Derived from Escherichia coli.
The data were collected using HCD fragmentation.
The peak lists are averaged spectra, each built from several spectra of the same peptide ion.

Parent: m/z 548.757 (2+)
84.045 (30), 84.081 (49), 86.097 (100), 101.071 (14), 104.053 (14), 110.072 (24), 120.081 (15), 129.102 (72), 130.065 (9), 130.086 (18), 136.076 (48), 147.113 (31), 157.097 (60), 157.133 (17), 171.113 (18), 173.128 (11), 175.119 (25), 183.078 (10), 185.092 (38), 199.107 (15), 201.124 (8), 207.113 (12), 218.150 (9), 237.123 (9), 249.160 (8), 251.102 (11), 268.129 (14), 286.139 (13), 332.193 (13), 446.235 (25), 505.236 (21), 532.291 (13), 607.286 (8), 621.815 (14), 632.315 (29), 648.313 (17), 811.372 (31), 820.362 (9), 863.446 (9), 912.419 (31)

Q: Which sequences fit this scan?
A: {"SPTY[+15.9949]WNNAK": "99%"}

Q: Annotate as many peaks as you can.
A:
- imm. K-17, 84.081
- y(1)-18, 129.102
- y(1)-17, 130.086
- imm. Y, 136.076
- y(1), 147.113
- a(2), 157.097
- internal-PT-28, 171.113
- b(2), 185.092
- internal-PT, 199.107
- y(2)-17, 201.124
- y(2), 218.150
- b(3)-18, 268.129
- b(3), 286.139
- y(3), 332.193
- y(4), 446.235
- y(8)(2+), 505.236
- y(5), 632.315
- y(6), 811.372
- y(7), 912.419